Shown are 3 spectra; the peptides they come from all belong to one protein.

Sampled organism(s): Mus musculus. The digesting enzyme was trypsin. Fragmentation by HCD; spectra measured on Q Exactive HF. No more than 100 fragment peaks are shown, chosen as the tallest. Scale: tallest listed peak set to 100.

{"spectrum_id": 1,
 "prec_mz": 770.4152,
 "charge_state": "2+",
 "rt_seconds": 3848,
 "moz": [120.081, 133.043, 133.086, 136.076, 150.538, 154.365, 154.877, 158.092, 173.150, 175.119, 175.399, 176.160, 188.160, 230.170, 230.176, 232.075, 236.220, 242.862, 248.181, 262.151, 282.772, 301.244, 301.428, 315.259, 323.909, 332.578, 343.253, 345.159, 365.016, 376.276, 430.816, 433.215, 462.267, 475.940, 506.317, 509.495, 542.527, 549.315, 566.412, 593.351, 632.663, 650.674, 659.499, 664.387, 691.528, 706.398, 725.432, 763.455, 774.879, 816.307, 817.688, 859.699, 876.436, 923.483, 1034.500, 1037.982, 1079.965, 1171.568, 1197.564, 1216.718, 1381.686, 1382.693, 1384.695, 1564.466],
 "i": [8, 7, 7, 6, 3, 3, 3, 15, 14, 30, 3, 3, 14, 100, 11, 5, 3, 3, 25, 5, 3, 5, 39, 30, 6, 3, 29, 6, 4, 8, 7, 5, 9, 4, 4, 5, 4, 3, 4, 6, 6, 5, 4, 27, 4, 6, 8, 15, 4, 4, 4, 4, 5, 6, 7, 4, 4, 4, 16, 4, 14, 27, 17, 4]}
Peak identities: immonium C(cam) (133.043), immonium Y (136.076), y1-NH3 (158.092), y1 (175.119), whole tag (230.170), y2 (262.151), a1 (315.259), b1 (343.253), internal-C[+57.0215]AL (345.159), y4 (433.215), b2 (506.317), b3 (593.351), b4 (664.387), b5 (763.455), y8 (876.436), b6 (923.483), y10 (1034.500), y11 (1197.564)
Peptide: [+229.1629]-LYSAVC[+57.0215]ALGNSR [very high, 99%]

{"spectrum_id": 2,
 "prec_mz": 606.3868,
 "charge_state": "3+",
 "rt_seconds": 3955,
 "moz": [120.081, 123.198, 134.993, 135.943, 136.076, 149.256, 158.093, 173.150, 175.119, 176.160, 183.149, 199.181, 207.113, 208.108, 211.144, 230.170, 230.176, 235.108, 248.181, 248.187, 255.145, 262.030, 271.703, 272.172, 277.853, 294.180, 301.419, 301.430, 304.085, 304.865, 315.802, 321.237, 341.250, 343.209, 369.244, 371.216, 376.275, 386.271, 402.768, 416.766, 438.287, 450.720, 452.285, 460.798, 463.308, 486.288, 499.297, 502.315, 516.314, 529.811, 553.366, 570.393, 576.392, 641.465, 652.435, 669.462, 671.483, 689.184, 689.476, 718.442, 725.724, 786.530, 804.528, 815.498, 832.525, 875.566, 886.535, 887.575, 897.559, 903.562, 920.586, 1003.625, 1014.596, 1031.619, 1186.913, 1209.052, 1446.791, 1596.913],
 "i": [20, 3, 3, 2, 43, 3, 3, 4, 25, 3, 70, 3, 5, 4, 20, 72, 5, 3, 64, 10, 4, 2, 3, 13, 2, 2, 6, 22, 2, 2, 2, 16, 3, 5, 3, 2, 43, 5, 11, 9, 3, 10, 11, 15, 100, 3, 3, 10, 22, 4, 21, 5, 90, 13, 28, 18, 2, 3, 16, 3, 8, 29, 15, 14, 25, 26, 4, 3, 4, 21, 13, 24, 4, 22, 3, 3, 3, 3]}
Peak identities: immonium Y (136.076), internal-PI-CO (183.149), internal-YA-CO (207.113), internal-PI (211.144), whole tag (230.170), internal-YA (235.108), y1 (376.275), b1 (386.271), b5++ (416.766), b6++ (452.285), y2 (463.308), b7++ (516.314), b3-NH3 (553.366), b3 (570.393), y3 (576.392), a4 (641.465), b4-NH3 (652.435), b4 (669.462), y4 (689.476), y5 (786.530), a5 (804.528), b5-NH3 (815.498), b5 (832.525), a6 (875.566), b6-NH3 (886.535), y6-NH3 (897.559), b6 (903.562), a7 (1003.625), b7-NH3 (1014.596), b7 (1031.619)
Peptide: [+229.1629]-RIAVYAQPIISK[+229.1629] [very high, 99%]

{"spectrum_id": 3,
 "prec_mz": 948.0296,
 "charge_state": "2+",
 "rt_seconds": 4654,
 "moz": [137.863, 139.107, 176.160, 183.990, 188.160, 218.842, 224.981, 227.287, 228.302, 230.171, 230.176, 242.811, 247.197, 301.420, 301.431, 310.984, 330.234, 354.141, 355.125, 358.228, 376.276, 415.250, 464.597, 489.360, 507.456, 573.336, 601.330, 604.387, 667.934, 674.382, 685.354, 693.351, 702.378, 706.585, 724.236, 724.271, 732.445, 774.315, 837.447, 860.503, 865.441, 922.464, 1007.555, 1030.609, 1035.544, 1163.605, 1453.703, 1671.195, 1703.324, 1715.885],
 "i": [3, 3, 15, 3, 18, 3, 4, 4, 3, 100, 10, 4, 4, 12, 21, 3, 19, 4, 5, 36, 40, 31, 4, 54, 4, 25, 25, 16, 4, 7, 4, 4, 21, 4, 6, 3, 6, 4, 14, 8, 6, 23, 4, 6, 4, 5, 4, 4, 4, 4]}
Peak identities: whole tag (230.171), a1 (330.234), b1 (358.228), y1 (376.276), b2 (415.250), y2 (489.360), a3 (573.336), b3 (601.330), y3 (604.387), a4 (674.382), b4-NH3 (685.354), b4 (702.378), y4 (732.445), a5 (837.447), y5 (860.503), b5 (865.441), b6 (922.464), a7 (1007.555), y7 (1030.609), b7 (1035.544), b8 (1163.605)
Peptide: [+229.1629]-QGWTYGIQQDLK[+229.1629] [very high, 99%]

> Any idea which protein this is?
Ryanodine receptor 3 (Ryr3, A2AGL3).